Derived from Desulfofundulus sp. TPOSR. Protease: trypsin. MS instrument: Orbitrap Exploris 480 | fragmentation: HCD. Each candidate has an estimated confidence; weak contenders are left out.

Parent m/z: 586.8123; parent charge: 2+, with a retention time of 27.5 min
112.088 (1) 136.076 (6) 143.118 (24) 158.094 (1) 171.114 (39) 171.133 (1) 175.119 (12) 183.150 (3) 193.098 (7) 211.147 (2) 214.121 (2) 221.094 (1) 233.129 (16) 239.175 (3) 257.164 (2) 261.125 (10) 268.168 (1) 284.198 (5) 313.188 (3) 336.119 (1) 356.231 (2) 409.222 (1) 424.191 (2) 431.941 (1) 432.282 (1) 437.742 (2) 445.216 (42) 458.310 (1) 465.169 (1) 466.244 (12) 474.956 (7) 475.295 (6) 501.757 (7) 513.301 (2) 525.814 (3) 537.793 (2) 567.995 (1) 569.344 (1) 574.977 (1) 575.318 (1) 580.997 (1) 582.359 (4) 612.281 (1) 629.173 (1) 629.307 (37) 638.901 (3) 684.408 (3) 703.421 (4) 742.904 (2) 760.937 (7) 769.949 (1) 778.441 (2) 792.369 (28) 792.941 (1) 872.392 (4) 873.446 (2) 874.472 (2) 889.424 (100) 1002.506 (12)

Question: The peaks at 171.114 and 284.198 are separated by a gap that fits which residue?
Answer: The distance between the peaks is 113.084, which fits the residue mass of leucine or isoleucine (L/I), 113.084.

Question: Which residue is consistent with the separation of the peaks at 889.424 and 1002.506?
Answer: The spacing comes out at 113.082. That corresponds to leucine or isoleucine (L/I), residue mass 113.084.

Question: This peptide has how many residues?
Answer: Residues: 10.

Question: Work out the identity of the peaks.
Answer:
889.424: y7
445.216: y7(2+)
171.114: b2
629.307: y5
792.369: y6
143.118: a2
233.129: PY-CO internal
1002.506: y8
466.244: y4
175.119: y1
261.125: PY internal
501.757: y8(2+)
193.098: YG-CO internal
136.076: imm. Y
284.198: b3
872.392: y7-NH3
183.150: LP-CO internal
211.147: LP internal
424.191: PYY internal
221.094: YG internal
612.281: y5-NH3
158.094: y1-NH3
112.088: imm. R-NH3
409.222: y3

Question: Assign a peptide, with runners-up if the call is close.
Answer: AVLPYYGYAR [0.99]

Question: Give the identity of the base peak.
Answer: The ion observed at m/z 889.424 is y7. It represents the last 7 residues (PYYGYAR), charge 1+.

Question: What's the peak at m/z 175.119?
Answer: m/z 175.119 = y1; the last residue (R), charge 1+.

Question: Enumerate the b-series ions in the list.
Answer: b2 and b3.

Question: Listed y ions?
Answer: y1, y3, y4, y5, y6, y7 and y8.